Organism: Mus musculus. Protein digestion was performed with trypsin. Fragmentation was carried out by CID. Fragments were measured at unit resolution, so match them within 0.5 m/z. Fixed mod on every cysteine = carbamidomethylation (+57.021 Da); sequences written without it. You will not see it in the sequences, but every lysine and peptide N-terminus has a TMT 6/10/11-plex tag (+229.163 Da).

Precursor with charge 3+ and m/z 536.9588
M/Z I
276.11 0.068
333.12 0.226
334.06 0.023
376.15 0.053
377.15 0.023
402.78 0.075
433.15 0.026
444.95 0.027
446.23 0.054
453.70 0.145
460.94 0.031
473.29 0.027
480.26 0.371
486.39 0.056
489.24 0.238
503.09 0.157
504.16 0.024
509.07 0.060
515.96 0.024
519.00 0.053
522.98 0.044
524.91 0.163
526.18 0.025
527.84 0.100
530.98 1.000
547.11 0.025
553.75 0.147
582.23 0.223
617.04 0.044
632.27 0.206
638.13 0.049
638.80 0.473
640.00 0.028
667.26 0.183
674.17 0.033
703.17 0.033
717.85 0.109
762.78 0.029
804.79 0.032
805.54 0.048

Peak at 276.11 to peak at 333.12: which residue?
The match is glycine (G): gap 57.01, residue mass 57.02.

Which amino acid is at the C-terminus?
Arginine, R.

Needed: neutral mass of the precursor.
1607.855 Da. Working: subtract the proton mass 1.00728 from the m/z, then multiply by 3.

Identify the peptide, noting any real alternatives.
FSPLMTAEGLGTR
P(correct): 99%
Not ruled out: none close

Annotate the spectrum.
y2 276.11, y3 333.12, y8++ 402.78, b6++ 453.70, b7-H2O++ 480.26, b7++ 489.24, y5 503.09, y5 M+1 504.16, y10++ 524.91, parent-H2O+++ 530.98, b8++ 553.75, b9++ 582.23, y6 632.27, b10++ 638.80, b11++ 667.26, b12++ 717.85, b5 805.54

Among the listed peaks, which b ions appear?
b5, b6, b7, b8, b9, b10, b11 and b12.

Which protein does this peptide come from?
Pyridoxal-dependent decarboxylase domain-containing protein 1 (Pdxdc1, Q99K01), residues 459 to 471.

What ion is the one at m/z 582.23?
That peak, m/z 582.23, is b9++: the first 9 residues (FSPLMTAEG), charge 2+.

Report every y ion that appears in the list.
y2, y3, y5, y6, y8 and y10.